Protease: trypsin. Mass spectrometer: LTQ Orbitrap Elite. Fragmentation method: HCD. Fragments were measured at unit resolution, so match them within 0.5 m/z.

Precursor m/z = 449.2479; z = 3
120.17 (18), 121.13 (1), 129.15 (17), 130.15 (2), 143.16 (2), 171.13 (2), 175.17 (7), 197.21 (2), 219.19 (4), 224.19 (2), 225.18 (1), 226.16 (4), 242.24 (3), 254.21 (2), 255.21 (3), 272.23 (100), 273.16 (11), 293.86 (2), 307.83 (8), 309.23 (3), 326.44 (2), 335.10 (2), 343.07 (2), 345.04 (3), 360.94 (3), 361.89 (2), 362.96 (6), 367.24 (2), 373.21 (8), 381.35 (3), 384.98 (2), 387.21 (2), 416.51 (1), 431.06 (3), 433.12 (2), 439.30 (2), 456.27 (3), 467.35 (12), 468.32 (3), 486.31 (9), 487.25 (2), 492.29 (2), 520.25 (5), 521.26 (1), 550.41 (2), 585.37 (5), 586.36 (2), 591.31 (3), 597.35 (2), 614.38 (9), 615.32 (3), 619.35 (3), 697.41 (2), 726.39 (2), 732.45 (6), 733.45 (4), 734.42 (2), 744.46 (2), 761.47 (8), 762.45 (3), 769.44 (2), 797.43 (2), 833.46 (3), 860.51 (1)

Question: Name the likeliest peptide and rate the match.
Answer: KLPGAM[+15.9949]FVVDPR
Confidence: 99%

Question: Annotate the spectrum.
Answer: Imm-F (120.17), y1 (175.17), b2 (242.24), y2-NH3 (255.21), y2 (272.23), b6^2 (307.83), b7^2 (381.35), b5 (467.35), y4 (486.31), y4 13C (487.25), y5 (585.37), b6 (614.38), b6 13C (615.32), y6 (732.45), b7 (761.47), b7 13C (762.45), b8 (860.51)

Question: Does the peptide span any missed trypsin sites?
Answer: 1, after K1.

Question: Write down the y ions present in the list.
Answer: y1, y2, y4, y5 and y6.

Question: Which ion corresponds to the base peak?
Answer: The identity of the m/z 272.23 peak is y2: the last 2 residues (PR), charge 1+.